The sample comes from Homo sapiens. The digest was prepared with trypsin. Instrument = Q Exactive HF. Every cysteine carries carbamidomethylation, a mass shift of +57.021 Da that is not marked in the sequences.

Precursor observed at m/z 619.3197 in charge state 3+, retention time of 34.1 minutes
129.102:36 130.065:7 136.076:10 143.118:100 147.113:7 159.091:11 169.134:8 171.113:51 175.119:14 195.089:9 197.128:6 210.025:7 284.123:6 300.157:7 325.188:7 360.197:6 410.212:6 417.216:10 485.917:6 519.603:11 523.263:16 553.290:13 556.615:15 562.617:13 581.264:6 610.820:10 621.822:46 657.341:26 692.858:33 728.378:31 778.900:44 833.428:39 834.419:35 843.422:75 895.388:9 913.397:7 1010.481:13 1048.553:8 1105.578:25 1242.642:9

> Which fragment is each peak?
- 136.08: immonium Y
- 143.12: a2
- 171.11: b2
- 175.12: y1
- 195.09: internal-HG
- 300.16: b3
- 360.20: y3
- 410.21: internal-HGSK
- 417.22: y7²⁺
- 519.60: y15³⁺
- 523.26: y4
- 553.29: y10²⁺
- 562.62: y16³⁺
- 621.82: y11²⁺
- 657.34: y12²⁺
- 692.86: y13²⁺
- 728.38: y14²⁺
- 778.90: y15²⁺
- 833.43: y7
- 834.42: y16-H2O²⁺
- 843.42: y16²⁺
- 1048.55: y9
- 1105.58: y10
- 1242.64: y11

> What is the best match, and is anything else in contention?
AVETAAAHGSKPNVYANR
Posterior probability: 99%
Next best: none found